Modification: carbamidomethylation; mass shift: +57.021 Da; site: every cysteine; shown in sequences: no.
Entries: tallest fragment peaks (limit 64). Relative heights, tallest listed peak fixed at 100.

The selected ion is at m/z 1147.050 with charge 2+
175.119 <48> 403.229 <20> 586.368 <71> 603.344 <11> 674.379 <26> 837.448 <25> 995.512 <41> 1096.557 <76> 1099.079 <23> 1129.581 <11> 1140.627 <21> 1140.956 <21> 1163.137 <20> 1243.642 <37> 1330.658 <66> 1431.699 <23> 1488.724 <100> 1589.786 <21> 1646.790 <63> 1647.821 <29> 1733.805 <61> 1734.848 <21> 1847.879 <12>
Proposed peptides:
1. STVGTNSGTGTSFTSAYASLVER - 0.99
Modified residues: none | Molecular formula: C96H153N27O38 | Theoretical neutral mass: 2292.0870 Da | Bond coverage: 15 of 22 | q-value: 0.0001 | Protein match: Flagellar hook-associated protein 1 (flgK, Q88ES2) | Neutral mass: 2292.085 Da
Explained peaks: 175.119 y1 +R; 403.229 y3 +VE; 603.344 y5 +SL; 674.379 y6 +A; 837.448 y7 +Y; 995.512 y9 +SA; 1096.557 y10 +T; 1243.642 y11 +F; 1330.658 y12 +S; 1431.699 y13 +T; 1488.724 y14 +G; 1589.786 y15 +T; 1646.790 y16 +G; 1733.805 y17 +S; 1847.879 y18 +N

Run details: Sampled organism(s): Pseudomonas putida KT2440. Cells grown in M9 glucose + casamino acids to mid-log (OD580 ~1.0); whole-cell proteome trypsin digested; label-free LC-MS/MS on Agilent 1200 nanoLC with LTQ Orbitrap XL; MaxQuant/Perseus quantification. Proteins were proteolysed with trypsin. The measurements were made on LTQ Orbitrap XL.